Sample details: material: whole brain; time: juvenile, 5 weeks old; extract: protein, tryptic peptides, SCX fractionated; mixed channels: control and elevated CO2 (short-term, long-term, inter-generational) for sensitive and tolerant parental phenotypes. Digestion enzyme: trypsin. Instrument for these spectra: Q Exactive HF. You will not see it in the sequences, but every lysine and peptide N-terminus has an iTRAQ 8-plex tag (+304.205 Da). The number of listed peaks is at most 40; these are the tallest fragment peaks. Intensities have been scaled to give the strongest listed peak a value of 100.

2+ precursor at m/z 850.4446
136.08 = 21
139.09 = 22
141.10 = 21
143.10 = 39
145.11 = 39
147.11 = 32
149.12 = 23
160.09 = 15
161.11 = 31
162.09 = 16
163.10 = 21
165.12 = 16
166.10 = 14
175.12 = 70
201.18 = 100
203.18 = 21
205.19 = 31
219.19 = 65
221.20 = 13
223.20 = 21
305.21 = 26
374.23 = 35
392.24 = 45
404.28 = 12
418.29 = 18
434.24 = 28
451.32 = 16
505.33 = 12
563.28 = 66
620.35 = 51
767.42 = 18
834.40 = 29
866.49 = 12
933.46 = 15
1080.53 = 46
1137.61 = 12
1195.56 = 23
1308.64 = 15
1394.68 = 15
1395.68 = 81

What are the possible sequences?
1) SIDFVGVDESTAR, 0.99

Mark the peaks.
y1 at 175.12; y5 at 563.28; b3 at 620.35; y10 at 1080.53; b1 at 392.24; y8 at 834.40; y4 at 434.24; tag ion at 305.21; y11 at 1195.56; b4 at 767.42; y12 at 1308.64; y9 at 933.46; b8 at 1137.61; b5 at 866.49; b2 at 505.33

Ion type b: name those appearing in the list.
b1, b2, b3, b4, b5 and b8.

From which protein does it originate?
Glutamine amidotransferase-like class 1 domain-containing protein 1 (A0A3Q1HB19), residues 45 to 57.

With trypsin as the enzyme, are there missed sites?
The peptide contains none.